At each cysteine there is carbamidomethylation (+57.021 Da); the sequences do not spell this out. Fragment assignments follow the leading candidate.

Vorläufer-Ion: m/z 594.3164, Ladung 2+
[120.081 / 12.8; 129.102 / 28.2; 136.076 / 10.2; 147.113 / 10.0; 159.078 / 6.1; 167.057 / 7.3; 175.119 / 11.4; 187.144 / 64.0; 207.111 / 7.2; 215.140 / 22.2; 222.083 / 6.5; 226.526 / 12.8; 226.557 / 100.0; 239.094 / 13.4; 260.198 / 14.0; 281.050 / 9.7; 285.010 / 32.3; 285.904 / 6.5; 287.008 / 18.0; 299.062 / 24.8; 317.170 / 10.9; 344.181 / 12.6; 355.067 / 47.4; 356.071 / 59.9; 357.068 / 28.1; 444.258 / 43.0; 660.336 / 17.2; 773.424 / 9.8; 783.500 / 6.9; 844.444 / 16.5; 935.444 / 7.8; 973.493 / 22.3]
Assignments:
175.119,y(1) +R
444.258,y(4) +PTA
660.336,y(6) +TD
773.424,y(7) +I
844.444,y(8) +A
973.493,y(9) +E
215.140,b(2) +TL
344.181,b(3) +E
187.144,a(2)
Rank 1: TLEAITDPTAR, probability 99%
Theoretical neutral mass: 1186.6194 Da; Mass error: -0.9 ppm; Bond coverage: 6 of 10; Source protein: DIS3-like exonuclease 2 (FOMPIDRAFT_49092, S8G070); Position in protein: 828-838; Observed mass: 1186.618 Da; Stretches of unproven order: T1-L2, T6-D7, P8-A10

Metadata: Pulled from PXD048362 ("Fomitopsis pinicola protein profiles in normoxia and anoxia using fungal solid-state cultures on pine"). Species of origin: Fomitopsis pinicola. The peptides come from proteins digested with trypsin. Source instrument: Orbitrap Exploris 480.